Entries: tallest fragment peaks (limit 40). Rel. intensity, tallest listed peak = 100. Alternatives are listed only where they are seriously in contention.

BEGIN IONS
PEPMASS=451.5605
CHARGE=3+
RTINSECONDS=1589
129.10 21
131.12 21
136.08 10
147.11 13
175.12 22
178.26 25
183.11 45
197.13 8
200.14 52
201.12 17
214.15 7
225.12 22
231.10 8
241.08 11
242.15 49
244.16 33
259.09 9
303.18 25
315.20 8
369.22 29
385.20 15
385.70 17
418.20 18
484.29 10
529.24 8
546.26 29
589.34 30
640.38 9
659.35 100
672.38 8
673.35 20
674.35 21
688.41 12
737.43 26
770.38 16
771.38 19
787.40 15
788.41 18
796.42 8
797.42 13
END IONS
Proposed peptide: EVEEEPGVHSLK
Chance of being right: 90%
Not ruled out: none found
Mods: none
Chemical formula: C58H93N15O22
Mass error: -1.7 ppm
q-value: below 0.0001
Fragment ions: y1-H2O 129.10, y1 147.11, a2 201.12, y7^2 369.22, y4 484.29, y6 640.38, y7 737.43
Probably co-isolated: IQLQDAGR [z=2] - y1 175.12, b2 242.15, y3 303.18, y4 418.20, y5 546.26, y6 659.35, y7 787.40

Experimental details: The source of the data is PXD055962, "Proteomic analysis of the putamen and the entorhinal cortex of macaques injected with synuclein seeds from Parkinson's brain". Sample details: organism: Papio (baboon). Digestion enzyme: trypsin. The measurements used Orbitrap Fusion Lumos as the mass spectrometer and HCD for fragmentation.